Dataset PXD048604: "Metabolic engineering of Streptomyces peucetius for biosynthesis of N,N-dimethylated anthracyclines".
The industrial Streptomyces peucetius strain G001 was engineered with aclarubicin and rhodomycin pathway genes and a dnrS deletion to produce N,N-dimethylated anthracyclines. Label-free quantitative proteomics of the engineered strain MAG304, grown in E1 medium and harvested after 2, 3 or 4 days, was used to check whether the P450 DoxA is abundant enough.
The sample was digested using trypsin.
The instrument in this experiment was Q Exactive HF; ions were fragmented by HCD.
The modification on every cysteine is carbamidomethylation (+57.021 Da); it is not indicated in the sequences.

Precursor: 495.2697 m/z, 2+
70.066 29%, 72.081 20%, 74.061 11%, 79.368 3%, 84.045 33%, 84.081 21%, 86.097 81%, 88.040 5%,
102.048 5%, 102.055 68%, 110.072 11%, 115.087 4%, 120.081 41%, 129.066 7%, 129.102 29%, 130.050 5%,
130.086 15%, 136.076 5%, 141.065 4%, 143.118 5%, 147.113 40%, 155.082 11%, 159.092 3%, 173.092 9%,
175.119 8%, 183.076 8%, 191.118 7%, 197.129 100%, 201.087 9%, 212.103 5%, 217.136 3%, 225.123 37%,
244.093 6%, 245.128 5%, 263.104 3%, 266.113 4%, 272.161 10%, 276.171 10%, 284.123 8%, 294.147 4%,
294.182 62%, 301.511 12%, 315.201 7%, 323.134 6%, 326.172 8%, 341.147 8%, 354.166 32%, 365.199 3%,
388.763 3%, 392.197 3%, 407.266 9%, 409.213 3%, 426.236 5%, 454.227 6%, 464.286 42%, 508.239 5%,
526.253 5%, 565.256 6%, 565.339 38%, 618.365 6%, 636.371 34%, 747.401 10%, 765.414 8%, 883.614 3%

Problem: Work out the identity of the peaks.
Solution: y1 147.11, y2 294.18, y3 407.27, y4 464.29, y5 565.34, y6 636.37, y7 765.41, b2 225.12, b3 354.17, b5 526.25, y1-H2O 129.10, y1-NH3 130.09, y2-H2O 276.17, y6-H2O 618.37, y7-H2O 747.40, b5-H2O 508.24, b6-H2O 565.26, a1 84.05, a2 197.13, a3 326.17, AT-H2O internal 155.08, AT internal 173.09, EA-H2O internal 183.08, EA internal 201.09, TGL internal 272.16, immonium T 74.06, immonium K-NH3 84.08, immonium L/I 86.10, immonium E 102.06, immonium F 120.08

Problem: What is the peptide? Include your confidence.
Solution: [-17.0265]-QLEATGLFK
Est. probability: 99%

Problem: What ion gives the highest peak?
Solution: Identity of m/z 197.129: a2 - the first 2 residues (QL), charge 1+, minus CO.